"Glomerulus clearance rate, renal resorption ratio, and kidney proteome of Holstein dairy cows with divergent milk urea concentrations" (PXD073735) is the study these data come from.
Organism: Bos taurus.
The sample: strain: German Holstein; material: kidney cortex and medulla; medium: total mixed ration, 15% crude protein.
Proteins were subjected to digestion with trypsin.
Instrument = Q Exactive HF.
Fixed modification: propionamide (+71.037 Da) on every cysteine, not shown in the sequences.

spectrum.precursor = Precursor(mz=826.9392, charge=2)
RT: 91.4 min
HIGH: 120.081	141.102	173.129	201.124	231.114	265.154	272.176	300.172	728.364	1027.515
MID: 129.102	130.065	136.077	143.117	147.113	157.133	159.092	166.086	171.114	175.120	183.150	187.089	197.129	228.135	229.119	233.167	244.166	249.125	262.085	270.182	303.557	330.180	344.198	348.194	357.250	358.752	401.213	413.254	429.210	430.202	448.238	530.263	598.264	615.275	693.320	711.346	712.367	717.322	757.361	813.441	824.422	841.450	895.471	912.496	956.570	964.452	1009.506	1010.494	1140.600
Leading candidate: IWISNGGLADIFTVF
Est. probability: 0.99
Molecular formula: C80H117N17O21; Backbone bonds with an ion: 9 of 14; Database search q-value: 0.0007; Protein match: Very long-chain specific acyl-CoA dehydrogenase, mitochondrial (ACADVL, P48818); Taxon: Bos taurus; Neutral mass: 1651.864 Da; Order not fixed by the main ion series: I1-W2, S4-G7, F12-T13
Peak annotations:
mz,ion
120.081,imm(F)
143.117,int GL-CO
159.092,imm(W)
166.086,y1
171.114,int GL
173.129,int IS-CO
201.124,int IS
228.135,int GGL
229.119,int DI
231.114,int FT-H2O
249.125,int FT
265.154,y2
272.176,a2
300.172,b2
348.194,y3-H2O
413.254,b3
711.346,b7-NH3
728.364,b7
824.422,b8-NH3
841.450,b8
895.471,b9-NH3
912.496,b9
1009.506,b10-H2O
1010.494,b10-NH3
1027.515,b10
1140.600,b11